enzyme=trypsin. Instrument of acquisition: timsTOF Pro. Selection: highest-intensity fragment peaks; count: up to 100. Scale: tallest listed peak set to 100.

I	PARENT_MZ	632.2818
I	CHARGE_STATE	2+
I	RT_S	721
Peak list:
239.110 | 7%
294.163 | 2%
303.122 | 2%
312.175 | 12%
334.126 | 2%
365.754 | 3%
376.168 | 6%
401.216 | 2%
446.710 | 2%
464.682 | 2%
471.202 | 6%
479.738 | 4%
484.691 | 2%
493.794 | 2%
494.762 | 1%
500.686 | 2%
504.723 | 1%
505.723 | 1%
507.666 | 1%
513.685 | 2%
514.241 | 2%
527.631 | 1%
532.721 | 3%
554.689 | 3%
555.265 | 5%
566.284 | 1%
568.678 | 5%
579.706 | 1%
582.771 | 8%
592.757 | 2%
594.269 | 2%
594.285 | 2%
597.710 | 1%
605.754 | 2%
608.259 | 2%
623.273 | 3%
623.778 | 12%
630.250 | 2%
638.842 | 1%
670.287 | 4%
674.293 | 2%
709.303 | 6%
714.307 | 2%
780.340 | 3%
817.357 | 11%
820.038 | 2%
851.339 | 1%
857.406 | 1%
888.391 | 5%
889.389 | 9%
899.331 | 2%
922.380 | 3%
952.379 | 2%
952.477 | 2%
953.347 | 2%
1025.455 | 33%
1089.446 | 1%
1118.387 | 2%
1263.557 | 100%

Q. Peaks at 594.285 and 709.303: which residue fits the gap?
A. The interval measures 115.018 and matches aspartate (D), residue mass 115.027.

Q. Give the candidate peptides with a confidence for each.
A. THHAFDAGDHR
How sure: 99%

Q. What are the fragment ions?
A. 239.110 = b2, 312.175 = y2, 376.168 = b3, 504.723 = y9-NH3 2+, 555.265 = y5, 566.284 = a5, 594.285 = b5, 623.273 = precursor-H2O 2+, 623.778 = precursor-NH3 2+, 670.287 = y6, 709.303 = b6, 780.340 = b7, 817.357 = y7, 888.391 = y8, 952.379 = b9, 1025.455 = y9, 1089.446 = b10, 1263.557 = precursor

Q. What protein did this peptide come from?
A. FMN reductase (CCNA_02358, A0A0H3CAG3), residues 131 to 141.

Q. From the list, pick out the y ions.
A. y2, y5, y6, y7, y8 and y9.

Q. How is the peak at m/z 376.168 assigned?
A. m/z 376.168 is assigned as b3, that is, the first 3 residues (THH), charge 1+.